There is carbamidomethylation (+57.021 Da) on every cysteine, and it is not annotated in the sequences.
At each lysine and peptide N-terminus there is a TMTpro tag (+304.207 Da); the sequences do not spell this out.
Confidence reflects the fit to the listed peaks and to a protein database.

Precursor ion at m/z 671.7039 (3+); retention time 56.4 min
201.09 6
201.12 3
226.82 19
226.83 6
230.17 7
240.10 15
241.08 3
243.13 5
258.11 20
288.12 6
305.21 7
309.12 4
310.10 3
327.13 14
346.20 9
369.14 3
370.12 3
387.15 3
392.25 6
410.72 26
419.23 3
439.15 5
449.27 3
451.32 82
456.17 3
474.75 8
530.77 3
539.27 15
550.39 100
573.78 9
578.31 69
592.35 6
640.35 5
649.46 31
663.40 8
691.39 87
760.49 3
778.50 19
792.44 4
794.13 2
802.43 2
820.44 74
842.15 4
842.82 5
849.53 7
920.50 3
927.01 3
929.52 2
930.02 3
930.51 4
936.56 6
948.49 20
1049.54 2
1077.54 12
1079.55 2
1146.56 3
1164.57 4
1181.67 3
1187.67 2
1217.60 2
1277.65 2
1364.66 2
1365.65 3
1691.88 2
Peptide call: SGEIEQESAEVVK - 99%
PTMs: only the fixed ones; Bonds covered: 12 of 12; From protein: UvrABC system protein B (uvrB, Q6MKS1); Protein's organism: Bdellovibrio bacteriovorus; Stretches of unproven order: none
Matched peaks: 201.09 (internal AE), 240.10 (internal EQ-H2O), 243.13 (internal EI), 258.11 (internal EQ), 288.12 (internal ESA), 305.21 (intact tag), 369.14 (internal EQE-H2O), 387.15 (internal EQE), 392.25 (b1), 449.27 (b2), 451.32 (y1), 550.39 (y2), 578.31 (b3), 649.46 (y3), 663.40 (a4), 691.39 (b4), 760.49 (y4-H2O), 778.50 (y4), 792.44 (a5), 802.43 (b5-H2O), 820.44 (b5), 849.53 (y5), 920.50 (a6), 936.56 (y6), 948.49 (b6), 1049.54 (a7), 1077.54 (b7), 1146.56 (b8-H2O), 1164.57 (b8), 1217.60 (b9-H2O), 1364.66 (b10), 1365.65 (b10 M+1)

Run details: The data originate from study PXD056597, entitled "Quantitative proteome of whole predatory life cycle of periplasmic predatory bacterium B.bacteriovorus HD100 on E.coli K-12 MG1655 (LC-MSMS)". The sample originates from Bdellovibrio bacteriovorus HD100. Experimental condition: strain: HD100 and K-12 MG1655; material: cell pellet; genotype: wild type; medium: Ca/HEPES buffer. Protease for the digest: trypsin. Analysis was carried out on Orbitrap Fusion Lumos.